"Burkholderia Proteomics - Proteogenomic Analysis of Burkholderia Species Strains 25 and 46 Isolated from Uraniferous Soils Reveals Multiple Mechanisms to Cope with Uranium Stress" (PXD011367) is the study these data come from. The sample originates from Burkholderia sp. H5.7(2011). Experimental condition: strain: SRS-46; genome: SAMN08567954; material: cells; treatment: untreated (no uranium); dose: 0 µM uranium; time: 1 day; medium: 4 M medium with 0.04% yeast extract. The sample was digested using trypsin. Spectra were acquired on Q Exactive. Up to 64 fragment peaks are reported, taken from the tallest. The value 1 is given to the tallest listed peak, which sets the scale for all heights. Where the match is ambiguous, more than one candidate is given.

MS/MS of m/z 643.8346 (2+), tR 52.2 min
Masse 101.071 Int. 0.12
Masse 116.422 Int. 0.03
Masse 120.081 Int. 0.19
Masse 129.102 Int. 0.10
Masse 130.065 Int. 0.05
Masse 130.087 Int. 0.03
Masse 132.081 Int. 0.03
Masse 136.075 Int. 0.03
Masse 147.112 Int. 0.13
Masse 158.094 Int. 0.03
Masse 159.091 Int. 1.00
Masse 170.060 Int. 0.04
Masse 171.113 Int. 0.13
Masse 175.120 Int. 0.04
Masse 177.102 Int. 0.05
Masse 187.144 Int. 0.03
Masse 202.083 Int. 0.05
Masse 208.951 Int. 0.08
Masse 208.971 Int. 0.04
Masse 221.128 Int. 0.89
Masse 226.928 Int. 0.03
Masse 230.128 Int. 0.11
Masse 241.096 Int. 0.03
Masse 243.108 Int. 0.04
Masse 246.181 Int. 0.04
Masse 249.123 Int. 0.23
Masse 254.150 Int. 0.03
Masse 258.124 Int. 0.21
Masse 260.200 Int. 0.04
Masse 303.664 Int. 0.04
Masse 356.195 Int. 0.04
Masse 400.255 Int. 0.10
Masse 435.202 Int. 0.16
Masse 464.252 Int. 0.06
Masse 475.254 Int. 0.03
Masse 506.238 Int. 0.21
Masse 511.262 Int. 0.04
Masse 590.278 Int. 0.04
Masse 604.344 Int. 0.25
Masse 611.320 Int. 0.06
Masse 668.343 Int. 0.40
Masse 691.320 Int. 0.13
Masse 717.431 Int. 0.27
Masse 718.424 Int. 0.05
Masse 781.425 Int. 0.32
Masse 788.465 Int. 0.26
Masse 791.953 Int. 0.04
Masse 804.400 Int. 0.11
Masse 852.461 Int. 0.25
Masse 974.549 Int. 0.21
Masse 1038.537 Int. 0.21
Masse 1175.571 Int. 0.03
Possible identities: {"TFWALGFGM[Oxidation]LK": 0.99}
Modifications: oxidation on M9
Molecular formula: C63H91N13O14S
Monoisotopic mass: 1285.6529 Da
Intensity explained: 81%
Order not shown by the fragments: T1-F2, G8-L10
Ion assignments:
y1	147.11
y4	464.25
y5	611.32
y6	668.34
y7	781.43
y8	852.46
y9	1038.54
b2	249.12
b3	435.20
b4	506.24
y1-H2O	129.10
y1-NH3	130.09
y4-CH4SO	400.26
y6-CH4SO	604.34
y7-CH4SO	717.43
y8-CH4SO	788.47
y9-CH4SO	974.55
y9-NH3++	511.26
a2	221.13
int LG	171.11
int WA-CO	230.13
int WA	258.12
imm(F)	120.08
imm(W)	159.09